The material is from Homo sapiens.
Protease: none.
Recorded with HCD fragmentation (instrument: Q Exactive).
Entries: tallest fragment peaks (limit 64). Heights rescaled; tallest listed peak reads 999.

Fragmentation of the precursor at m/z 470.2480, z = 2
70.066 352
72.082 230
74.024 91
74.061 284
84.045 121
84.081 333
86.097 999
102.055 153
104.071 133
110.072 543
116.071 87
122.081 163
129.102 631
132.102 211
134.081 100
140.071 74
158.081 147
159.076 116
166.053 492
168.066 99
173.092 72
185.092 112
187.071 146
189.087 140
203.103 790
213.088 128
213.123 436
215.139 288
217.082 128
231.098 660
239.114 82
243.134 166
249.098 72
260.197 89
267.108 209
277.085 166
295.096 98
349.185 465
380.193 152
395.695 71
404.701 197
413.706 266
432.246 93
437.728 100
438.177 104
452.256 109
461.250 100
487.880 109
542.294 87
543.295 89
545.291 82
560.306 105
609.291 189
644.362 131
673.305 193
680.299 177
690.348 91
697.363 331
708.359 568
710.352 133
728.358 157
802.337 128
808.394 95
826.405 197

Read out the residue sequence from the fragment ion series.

The precursor appears at m/z 470.2480 with charge 2+; its neutral mass is 938.481 Da.

y series, C-terminal residue first, counted from water plus a proton (19.018):
y1 132.102: +113.084 = L/I
y2 260.197: +128.095 = K
y4 432.246: +172.049 = possibly D + G
y5 560.306: +128.060 = Q
y6 697.363: +137.057 = H
y7 826.405: +129.042 = E
The gap from the last y ion to the whole peptide (MH+) is 113.08, which corresponds to L/I

In the b series, reading runs from the N-terminus and begins at a proton (1.007):
b2 243.134: +242.127 = possibly E + L/I, or K + N
b3 380.193: +137.059 = H
b? 680.299: +300.106 = possibly H + Y, or N + W
b? 808.394: +128.095 = K
From the last b ion up to MH+ less water: 113.08 = L/I

Putting the steps together: LEHQ[172.049]KL. This is not a full sequence. Read L as L or I.

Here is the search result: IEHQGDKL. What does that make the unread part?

The gap of 172.049 is GD, calculated 172.048.
Its calculated mass is 938.482 Da, and the precursor gives 938.481.

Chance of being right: 99%
Assigned peaks:
86.097: L/I immonium
110.072: H immonium
349.185: y6^2
84.081: K-17 immonium
697.363: y6
215.139: a2
413.706: y7^2
132.102: y1
404.701: b7^2
826.405: y7
680.299: b6
243.134: b2
102.055: E immonium
380.193: b3
84.045: E-18 immonium
560.306: y5
808.394: b7
432.246: y4
260.197: y2
542.294: y5-18
395.695: b7-18^2
Probable co-eluting peptide: TEVKSVEM[Oxidation]/2 at m/z 469.73, with y1 166.053, b2 231.098, y2 295.096, b5 545.291, y5 609.291, b6 644.362, y6 708.359